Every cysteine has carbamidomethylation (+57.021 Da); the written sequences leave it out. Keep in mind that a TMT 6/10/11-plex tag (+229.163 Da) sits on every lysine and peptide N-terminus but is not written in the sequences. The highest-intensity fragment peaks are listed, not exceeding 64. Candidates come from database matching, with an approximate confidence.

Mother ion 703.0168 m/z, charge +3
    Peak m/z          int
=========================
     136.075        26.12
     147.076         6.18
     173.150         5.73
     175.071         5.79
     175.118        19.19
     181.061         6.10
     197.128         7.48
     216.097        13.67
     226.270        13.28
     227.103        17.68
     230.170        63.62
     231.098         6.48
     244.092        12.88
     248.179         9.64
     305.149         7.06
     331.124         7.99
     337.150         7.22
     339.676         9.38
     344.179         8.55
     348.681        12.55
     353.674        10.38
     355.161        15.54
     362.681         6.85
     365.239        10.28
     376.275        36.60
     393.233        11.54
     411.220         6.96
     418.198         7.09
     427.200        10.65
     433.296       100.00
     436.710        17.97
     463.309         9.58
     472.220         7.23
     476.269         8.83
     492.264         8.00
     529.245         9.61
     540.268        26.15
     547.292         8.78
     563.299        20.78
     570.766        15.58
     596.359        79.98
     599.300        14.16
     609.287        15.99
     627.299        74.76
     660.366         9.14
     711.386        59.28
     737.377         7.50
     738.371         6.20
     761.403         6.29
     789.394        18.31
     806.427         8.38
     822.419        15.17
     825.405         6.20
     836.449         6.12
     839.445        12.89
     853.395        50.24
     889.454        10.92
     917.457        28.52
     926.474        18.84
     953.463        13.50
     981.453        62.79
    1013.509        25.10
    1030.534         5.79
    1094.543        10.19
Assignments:
376.275	y1+
433.296	y2+
596.359	y3+
711.386	y4+
839.445	y5+
926.474	y6+
1013.509	y7+
393.233	b1+
540.268	b2+
627.299	b3+
853.395	b5+
981.453	b6+
1094.543	b7+
822.419	y5-NH3+
411.220	y5-H2O++
476.269	b2-CH4SO+
563.299	b3-CH4SO+
609.287	b3-H2O+
789.394	b5-CH4SO+
917.457	b6-CH4SO+
1030.534	b7-CH4SO+
365.239	a1+
599.300	a3+
825.405	a5+
953.463	a6+
147.076	internal SS-CO
175.071	internal SS
216.097	internal SQ
227.103	internal PE
244.092	internal QD
331.124	internal SQD
337.150	internal PEQ-H2O
355.161	internal PEQ
136.075	Imm-Y
230.170	tag ion
Peptide matches:
- YM(+15.99)SPEQISSQDYGK (99%)
Theoretical neutral mass: 2106.0345 Da | Bond coverage: 12 of 13 | From protein: Interferon-induced, double-stranded RNA-activated protein kinase (EIF2AK2, P19525) | Residues: 454-467 | Species: Homo sapiens | Observed mass: 2106.029 Da | Stretches of unproven order: P4-E5

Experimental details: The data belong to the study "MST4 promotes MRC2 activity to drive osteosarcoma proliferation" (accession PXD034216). The sample analysed here came from Homo sapiens. Experimental condition: strain: SaOS-2; material: osteosarcoma cells; tmt mix: MST4 overexpression and empty vector control, three replicates each. For digestion, trypsin was used. Tandem mass spectra were obtained on Orbitrap Fusion by means of HCD fragmentation.